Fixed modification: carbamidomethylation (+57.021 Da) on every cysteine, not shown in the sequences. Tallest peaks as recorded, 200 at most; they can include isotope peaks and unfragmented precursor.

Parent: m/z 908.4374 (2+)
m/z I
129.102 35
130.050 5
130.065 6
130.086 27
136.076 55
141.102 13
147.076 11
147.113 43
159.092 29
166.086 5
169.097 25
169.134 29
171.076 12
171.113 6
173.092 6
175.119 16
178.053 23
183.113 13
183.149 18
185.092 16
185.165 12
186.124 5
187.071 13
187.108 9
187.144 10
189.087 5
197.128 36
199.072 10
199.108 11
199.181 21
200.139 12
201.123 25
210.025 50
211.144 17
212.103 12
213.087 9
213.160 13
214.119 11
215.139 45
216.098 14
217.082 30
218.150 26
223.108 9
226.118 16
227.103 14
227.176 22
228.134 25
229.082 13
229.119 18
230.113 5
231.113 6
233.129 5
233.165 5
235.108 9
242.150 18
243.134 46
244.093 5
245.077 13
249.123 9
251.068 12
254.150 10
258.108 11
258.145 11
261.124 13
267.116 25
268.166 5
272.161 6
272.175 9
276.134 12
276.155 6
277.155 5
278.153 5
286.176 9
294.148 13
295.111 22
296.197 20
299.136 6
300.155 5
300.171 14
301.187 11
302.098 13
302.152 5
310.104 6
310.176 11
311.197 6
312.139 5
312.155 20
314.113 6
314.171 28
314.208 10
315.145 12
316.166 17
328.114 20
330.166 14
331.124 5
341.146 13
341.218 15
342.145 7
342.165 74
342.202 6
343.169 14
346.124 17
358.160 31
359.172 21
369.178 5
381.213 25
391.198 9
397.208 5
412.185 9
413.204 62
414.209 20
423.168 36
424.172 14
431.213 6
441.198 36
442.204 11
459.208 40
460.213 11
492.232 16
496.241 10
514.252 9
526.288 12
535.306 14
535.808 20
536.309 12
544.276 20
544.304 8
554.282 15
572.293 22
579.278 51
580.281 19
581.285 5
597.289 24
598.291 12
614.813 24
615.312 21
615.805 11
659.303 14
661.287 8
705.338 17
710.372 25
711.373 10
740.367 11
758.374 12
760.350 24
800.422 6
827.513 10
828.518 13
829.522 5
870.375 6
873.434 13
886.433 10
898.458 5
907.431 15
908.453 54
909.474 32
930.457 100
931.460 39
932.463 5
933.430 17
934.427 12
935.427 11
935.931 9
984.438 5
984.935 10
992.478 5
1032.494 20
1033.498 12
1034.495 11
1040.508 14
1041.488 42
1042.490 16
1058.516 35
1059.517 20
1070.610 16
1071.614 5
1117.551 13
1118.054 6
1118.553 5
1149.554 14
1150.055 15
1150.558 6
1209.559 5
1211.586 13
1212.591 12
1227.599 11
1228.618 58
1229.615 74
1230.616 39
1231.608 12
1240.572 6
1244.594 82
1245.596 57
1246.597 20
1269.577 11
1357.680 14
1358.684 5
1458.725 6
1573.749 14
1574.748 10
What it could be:
#1 LEDTLWQGLTDYYAK (confidence 0.90)
Formula: C84H122N18O27; Precursor error: -6.8 ppm; Share of listed intensity explained: 35%; Protein: SAM-dependent methyltransferase TRM5/TYW2-type domain-containing protein (PLOB_00008701, A0ABN8QSI3); Organism: Porites lobata; Neutral mass: 1814.860 Da; Stretches of unproven order: L1-E2
Fragment assignments:
- 930.457: y8
- 1244.594: y10
- 1245.596: y10 isotope
- 136.076: imm(Y)
- 243.134: b2
- 215.139: a2
- 147.113: y1
- 1041.488: y9-NH3
- 459.208: b4
- 931.460: y8 isotope
- 441.198: b4-H2O
- 1058.516: y9
- 129.102: y1-H2O
- 358.160: b3
- 159.092: imm(W)
- 130.086: y1-NH3
- 218.150: y2
- 381.213: y3
- 201.123: y2-NH3
- 760.350: y6
- 572.293: b5
- 1059.517: y9 isotope
- 328.114: internal EDT-H2O
- 1246.597: y10 2nd isotope
- 544.276: y4
- 346.124: internal EDT
- 1042.490: y9-NH3 isotope
- 554.282: b5-H2O
- 1573.749: y13
- 330.166: a3
- 659.303: y5
- 1040.508: y9-H2O
- 1357.680: y11
- 873.434: y7
- 200.139: y2-H2O
- 758.374: b6
- 460.213: b4 isotope
- 740.367: b6-H2O
- 442.204: b4-H2O isotope
- 254.150: internal GLT-H2O
- 886.433: b7
- 1574.748: y13 isotope
- 272.161: internal GLT
- 431.213: a4
- 1458.725: y12
- 932.463: y8 2nd isotope
- 1358.684: y11 isotope

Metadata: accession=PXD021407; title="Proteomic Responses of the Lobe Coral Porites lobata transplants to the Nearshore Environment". The sample was taken from Porites lobata. Conditions of this sample: material: coral fragment; extract: host S9 post-mitochondrial protein fraction, tryptic digest. Cleaved with trypsin. MS2 spectra: HCD, acquired on Q Exactive.